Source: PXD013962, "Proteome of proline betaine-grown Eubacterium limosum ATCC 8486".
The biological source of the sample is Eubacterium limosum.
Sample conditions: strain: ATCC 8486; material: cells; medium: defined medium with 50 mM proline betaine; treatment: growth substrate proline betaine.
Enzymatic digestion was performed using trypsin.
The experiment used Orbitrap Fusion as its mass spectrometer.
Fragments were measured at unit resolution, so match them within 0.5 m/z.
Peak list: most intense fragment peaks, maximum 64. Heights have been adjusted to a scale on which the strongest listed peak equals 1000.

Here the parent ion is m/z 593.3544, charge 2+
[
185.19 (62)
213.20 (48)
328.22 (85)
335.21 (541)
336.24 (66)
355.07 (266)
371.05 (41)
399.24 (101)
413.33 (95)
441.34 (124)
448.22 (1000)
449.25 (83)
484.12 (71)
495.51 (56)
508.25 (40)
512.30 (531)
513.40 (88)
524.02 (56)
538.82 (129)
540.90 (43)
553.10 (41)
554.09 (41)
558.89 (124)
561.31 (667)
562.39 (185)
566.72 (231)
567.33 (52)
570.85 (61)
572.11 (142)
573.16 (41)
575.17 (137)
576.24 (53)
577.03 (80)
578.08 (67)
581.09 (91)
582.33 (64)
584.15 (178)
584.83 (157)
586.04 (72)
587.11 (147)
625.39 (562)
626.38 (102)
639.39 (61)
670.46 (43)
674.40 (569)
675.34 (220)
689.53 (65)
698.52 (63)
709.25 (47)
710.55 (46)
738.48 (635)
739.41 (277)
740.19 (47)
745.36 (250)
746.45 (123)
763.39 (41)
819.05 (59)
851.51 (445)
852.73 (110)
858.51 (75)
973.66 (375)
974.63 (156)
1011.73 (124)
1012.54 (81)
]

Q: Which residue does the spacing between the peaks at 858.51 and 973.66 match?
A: Taking the difference yields 115.15, in agreement with aspartate (D), residue mass 115.03.

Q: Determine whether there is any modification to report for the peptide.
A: Yes. To report: carbamidomethylation on C9.

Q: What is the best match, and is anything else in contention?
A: VIDLAILIC[+57.0215]R (high)

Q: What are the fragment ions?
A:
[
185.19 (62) a_2
213.20 (48) b_2
328.22 (85) b_3
335.21 (541) y_2
336.24 (66) ?
355.07 (266) ?
371.05 (41) ?
399.24 (101) ?
413.33 (95) a_4
441.34 (124) b_4
448.22 (1000) y_3
449.25 (83) y_3 13C
484.12 (71) ?
495.51 (56) ?
508.25 (40) ?
512.30 (531) b_5
513.40 (88) b_5 13C
524.02 (56) ?
538.82 (129) ?
540.90 (43) ?
553.10 (41) ?
554.09 (41) ?
558.89 (124) ?
561.31 (667) y_4
562.39 (185) y_4 13C
566.72 (231) ?
567.33 (52) ?
570.85 (61) ?
572.11 (142) ?
573.16 (41) ?
575.17 (137) ?
576.24 (53) ?
577.03 (80) ?
578.08 (67) ?
581.09 (91) ?
582.33 (64) ?
584.15 (178) ?
584.83 (157) ?
586.04 (72) ?
587.11 (147) ?
625.39 (562) b_6
626.38 (102) b_6 13C
639.39 (61) ?
670.46 (43) ?
674.40 (569) y_5
675.34 (220) y_5 13C
689.53 (65) ?
698.52 (63) ?
709.25 (47) ?
710.55 (46) a_7
738.48 (635) b_7
739.41 (277) b_7 13C
740.19 (47) ?
745.36 (250) y_6
746.45 (123) y_6 13C
763.39 (41) ?
819.05 (59) ?
851.51 (445) b_8
852.73 (110) ?
858.51 (75) y_7
973.66 (375) y_8
974.63 (156) y_8 13C
1011.73 (124) b_9
1012.54 (81) b_9 13C
]

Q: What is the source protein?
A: DUF6530 family protein (B2M23_02425, A0AAC9QRP4), residues 73 to 82; it is shared, with other genes numbering 1.

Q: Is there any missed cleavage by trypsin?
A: No, none.

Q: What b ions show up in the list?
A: b2, b3, b4, b5, b6, b7, b8 and b9.

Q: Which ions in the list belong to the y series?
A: y2, y3, y4, y5, y6, y7 and y8.